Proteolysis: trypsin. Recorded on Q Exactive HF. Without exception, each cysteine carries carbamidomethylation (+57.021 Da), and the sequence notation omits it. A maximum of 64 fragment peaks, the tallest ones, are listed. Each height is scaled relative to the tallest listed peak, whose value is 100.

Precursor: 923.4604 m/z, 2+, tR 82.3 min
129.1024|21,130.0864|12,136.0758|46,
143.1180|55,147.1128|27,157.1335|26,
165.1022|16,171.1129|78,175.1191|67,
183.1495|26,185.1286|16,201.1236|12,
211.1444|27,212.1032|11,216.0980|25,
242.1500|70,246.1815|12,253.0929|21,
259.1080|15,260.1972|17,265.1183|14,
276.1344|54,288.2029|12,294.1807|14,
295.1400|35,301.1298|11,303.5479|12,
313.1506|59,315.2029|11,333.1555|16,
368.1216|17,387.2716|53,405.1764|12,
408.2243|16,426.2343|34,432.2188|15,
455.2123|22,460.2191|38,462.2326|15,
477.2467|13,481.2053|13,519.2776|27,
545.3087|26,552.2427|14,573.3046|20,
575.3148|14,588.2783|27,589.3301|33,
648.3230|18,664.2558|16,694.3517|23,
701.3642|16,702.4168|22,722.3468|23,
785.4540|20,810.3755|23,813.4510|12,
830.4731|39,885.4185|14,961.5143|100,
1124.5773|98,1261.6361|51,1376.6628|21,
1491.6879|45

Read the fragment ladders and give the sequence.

The neutral mass calculated from the precursor m/z 923.4604 and charge 2+ is 1844.906 Da.

The y-ion series, read from the C-terminus, with a start of 19.018 (water plus a proton):
y1 175.1191: +156.1013 = R
y2 288.2029: +113.0838 = L/I
y3 387.2716: +99.0687 = V
y5 589.3301: +202.0585 = possibly A + M, or D + S
y6 702.4168: +113.0867 = L/I
y7 830.4731: +128.0563 = Q
y8 961.5143: +131.0412 = M
y9 1124.5773: +163.0630 = Y
y10 1261.6361: +137.0588 = H
y11 1376.6628: +115.0267 = D
y12 1491.6879: +115.0251 = D
Delta (MH+ - last y): 354.23 = an open gap

In the b series, reading runs from the N-terminus and begins at a proton (1.007):
b2 171.1129: +170.1056 = possibly A + V, or G + L/I
b3 242.1500: +71.0371 = A
b ion 722.3468: +480.1968 = an open gap
b ion 885.4185: +163.0717 = Y

Given the precursor mass, the b ion at 242.1500 and the y ion at 1491.6879 break bonds that are 113.08 apart: L/I

Partial sequence: [gap 170.1056]ALDDHYMQL[gap 202.0585]VLR. L stands for leucine or isoleucine, which have the same mass.

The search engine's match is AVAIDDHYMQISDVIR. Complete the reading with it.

170.1056 = AV (calculated 170.106)
202.0585 = SD (calculated 202.059)
Total: 1844.909 Da calculated, 1844.906 Da from the precursor.

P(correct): 0.99
Peaks accounted for: 175.1191 [y(1)+] | 288.2029 [y(2)+] | 387.2716 [y(3)+] | 589.3301 [y(5)+] | 702.4168 [y(6)+] | 830.4731 [y(7)+] | 961.5143 [y(8)+] | 1124.5773 [y(9)+] | 1261.6361 [y(10)+] | 1376.6628 [y(11)+] | 1491.6879 [y(12)+] | 171.1129 [b(2)+] | 242.1500 [b(3)+] | 722.3468 [b(7)+] | 885.4185 [b(8)+] | 813.4510 [y(7)-NH3+] | 143.1180 [a(2)+] | 694.3517 [a(7)+] | 157.1335 [int. AI-CO] | 185.1286 [int. AI] | 201.1236 [int. IS] | 253.0929 [int. DH] | 301.1298 [int. HY] | 368.1216 [int. DDH] | 460.2191 [int. MQIS] | 481.2053 [int. IDDH] | 136.0758 [Y immonium]